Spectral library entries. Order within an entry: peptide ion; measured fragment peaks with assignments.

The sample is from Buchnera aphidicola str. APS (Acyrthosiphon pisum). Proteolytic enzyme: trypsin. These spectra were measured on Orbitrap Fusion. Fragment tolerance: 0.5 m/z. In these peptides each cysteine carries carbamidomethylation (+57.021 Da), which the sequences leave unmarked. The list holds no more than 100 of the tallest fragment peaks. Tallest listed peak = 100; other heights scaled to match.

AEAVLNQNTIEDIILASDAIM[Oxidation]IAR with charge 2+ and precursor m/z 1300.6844
115.12, 24
137.13, 43
153.09, 27
159.10, 31
173.13, 24 (a2+)
174.98, 35 (y1+)
176.09, 28
183.25, 36
195.06, 26
200.46, 33
201.33, 42 (b2+)
217.17, 26
243.16, 63
251.49, 24
272.10, 59 (b3+)
277.17, 34
283.29, 25
297.06, 26
299.08, 27
309.22, 36
313.19, 25
340.15, 25
354.46, 27
357.14, 39
371.24, 42 (b4+)
395.81, 37
426.92, 37
429.51, 46
433.37, 32
435.03, 25
440.38, 25
454.23, 25
462.44, 24
469.18, 37
470.25, 30
506.35, 25 (y4+)
518.36, 36
528.17, 24
553.43, 27
560.73, 28
566.17, 26
567.37, 27
576.81, 28
587.31, 42
589.39, 25
593.05, 24
619.48, 32 (y5+)
620.63, 26
621.91, 27
626.12, 44
643.23, 27
648.26, 34
649.76, 54
655.24, 41
680.29, 35
683.61, 34
698.28, 43
701.40, 29
708.41, 37 (b7-H2O+)
709.25, 27
713.59, 25
715.14, 39
726.43, 35 (b7+)
732.37, 38
741.37, 25
791.57, 25
801.72, 25
806.59, 34
809.57, 27
818.45, 38
828.62, 52
831.17, 40
833.34, 29
840.45, 29 (b8+)
842.72, 41
843.71, 26
844.50, 27
846.92, 57
854.46, 43
889.29, 25
893.71, 34
899.63, 47
922.13, 34
923.59, 28 (b9-H2O+)
925.46, 28
928.46, 32
937.47, 30
948.32, 32
963.64, 48 (y9+)
1032.66, 27
1067.61, 33
1076.59, 100 (y10+)
1106.95, 31
1125.81, 34
1169.50, 35
1171.79, 48
1173.50, 28
1183.40, 39
1189.76, 63 (y11+)
1211.29, 29
Confidence: 99%

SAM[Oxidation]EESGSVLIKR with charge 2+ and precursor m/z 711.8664
110.25, 20
129.13, 64
135.97, 24
147.11, 12
157.10, 13
159.22, 21 (b2+)
165.16, 12
173.03, 16
175.17, 50 (y1+)
203.31, 15
242.07, 16
253.02, 41
258.12, 14
259.18, 16
272.26, 18
275.06, 13
277.20, 20
278.05, 12
280.10, 12
281.22, 29
285.17, 15
303.18, 24 (y2+)
306.14, 15 (b3+)
338.10, 81
339.16, 14
343.24, 12
345.23, 15
374.14, 14
383.42, 16
391.42, 16
396.17, 29
406.16, 15
417.58, 11
435.17, 16 (b4+)
449.81, 28
453.16, 32
454.24, 21
457.52, 16
459.29, 21
463.13, 12
465.97, 17
471.93, 14
485.20, 22
486.22, 14
496.43, 12
498.83, 13
505.34, 15
510.39, 19
523.16, 17
529.45, 20 (y4+)
559.22, 19
579.06, 13
587.28, 17
596.19, 14
600.72, 15
602.01, 11
605.36, 14
619.88, 15
623.25, 11
624.47, 17
630.69, 12
633.07, 23 (y11++)
637.95, 18
641.47, 13
643.50, 15
647.42, 15
648.69, 100
653.76, 12
654.42, 33
657.15, 12
668.25, 15
674.71, 13
679.11, 27
680.05, 59
686.05, 14
693.37, 25
694.38, 35
702.64, 33 (parent-H2O++)
703.30, 20
704.91, 13
753.46, 15
768.29, 29
770.42, 12
772.60, 28 (y7+)
800.41, 16
850.89, 12
859.58, 90 (y8+)
860.54, 24 (y8+ isotope)
921.78, 15
938.52, 13
970.46, 22
988.66, 61 (y9+)
989.58, 18 (y9+ isotope)
1010.19, 13
1027.42, 22
1028.44, 15
1040.59, 19
1041.57, 24
1117.76, 50 (y10+)
1142.68, 24
Confidence: 99%

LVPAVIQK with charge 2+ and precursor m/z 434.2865
110.20, 6
120.06, 36
121.08, 9
129.12, 52 (y1-H2O+)
130.15, 33
131.20, 6
136.11, 36
137.16, 8
138.01, 17
141.10, 24
147.11, 42 (y1+)
155.08, 6
157.12, 9
158.10, 12
159.02, 6
166.16, 10
167.19, 6
169.11, 51
173.11, 12
175.16, 19
183.02, 8
185.15, 100 (a2+)
186.14, 15
187.21, 9
197.12, 7
199.16, 20
200.16, 19
201.13, 9
202.14, 7
203.10, 6
211.24, 6
213.24, 23 (b2+)
219.21, 7
225.11, 6
226.05, 7
227.20, 8
228.10, 8
229.23, 8
231.19, 7
233.09, 10
234.15, 7
235.22, 8
239.10, 7
240.19, 16
241.40, 10
242.17, 24
243.29, 7
244.15, 9 (y4++)
245.11, 7
257.18, 21 (y2-H2O+)
258.18, 34 (y2-NH3+)
268.19, 68
269.06, 10
275.20, 21 (y2+)
276.22, 8
277.20, 7
279.16, 12
284.19, 8
286.08, 7
288.19, 23
294.25, 7
311.29, 7
319.36, 11
327.55, 12
328.31, 95 (y6++)
331.20, 7
345.17, 7
347.37, 7
351.32, 7
353.20, 17
357.43, 11
362.15, 7
363.10, 8
373.17, 7
378.26, 8
379.22, 9
381.29, 23 (b4+)
388.27, 20 (y3+)
397.26, 6
398.29, 17
402.88, 7
416.25, 15
460.31, 7
461.32, 7
487.40, 26 (y4+)
509.39, 10
510.40, 7
527.39, 9
557.40, 17
558.41, 38 (y5+)
559.38, 7 (y5+ isotope)
574.41, 7
637.29, 7
638.40, 9 (y6-NH3+)
639.51, 10
640.42, 7
654.48, 13
655.43, 64 (y6+)
656.50, 19 (y6+ isotope)
754.62, 8
Confidence: 99%

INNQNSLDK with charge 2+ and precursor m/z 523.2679
120.05, 10
129.09, 100 (y1-H2O+)
130.08, 38
136.10, 27
147.20, 51 (y1+)
157.17, 15
158.14, 15
171.17, 12
173.08, 15
175.11, 48
183.07, 14
185.16, 18
186.96, 12
195.11, 15
197.26, 11
200.14, 14 (a2+)
209.12, 11
211.09, 16 (b2-NH3+)
212.11, 12
226.16, 17
228.18, 17 (b2+)
240.15, 17
244.16, 15 (y2-H2O+)
248.23, 13
258.13, 15
262.13, 19 (y2+)
272.25, 11
281.12, 10
310.34, 12
331.31, 13
338.21, 12
364.44, 10
375.23, 12 (y3+)
376.35, 10
379.06, 10
383.17, 13
407.62, 10
409.43, 13
410.19, 14
412.37, 17
423.08, 12
424.27, 10
427.15, 11
437.24, 16
449.49, 14
452.04, 22
453.35, 13
458.25, 11
459.33, 11
462.32, 33 (y4+)
464.30, 11
465.46, 15
466.46, 13
467.27, 12
470.38, 20 (b4+)
471.29, 14
473.51, 12
478.38, 11
480.40, 12
484.38, 12
491.28, 13
492.42, 13
493.32, 13
495.44, 14
501.43, 24
502.16, 14
505.32, 12
506.26, 32
514.01, 43 (parent-H2O++)
514.88, 32
517.40, 22
541.18, 11
575.32, 12
576.39, 22 (y5+)
583.11, 11
585.99, 11
588.66, 13
593.45, 18
594.39, 15
613.47, 12
628.46, 14
631.65, 11
658.47, 12
674.52, 10
687.37, 11 (y6-NH3+)
689.50, 12
704.52, 12 (y6+)
714.45, 10
788.49, 11
797.50, 14
818.49, 35 (y7+)
819.46, 19 (y7+ isotope)
862.46, 12
898.46, 12
915.55, 19
916.56, 10
918.51, 11
932.57, 38 (y8+)
933.55, 23 (y8+ isotope)
943.58, 16
Confidence: 99%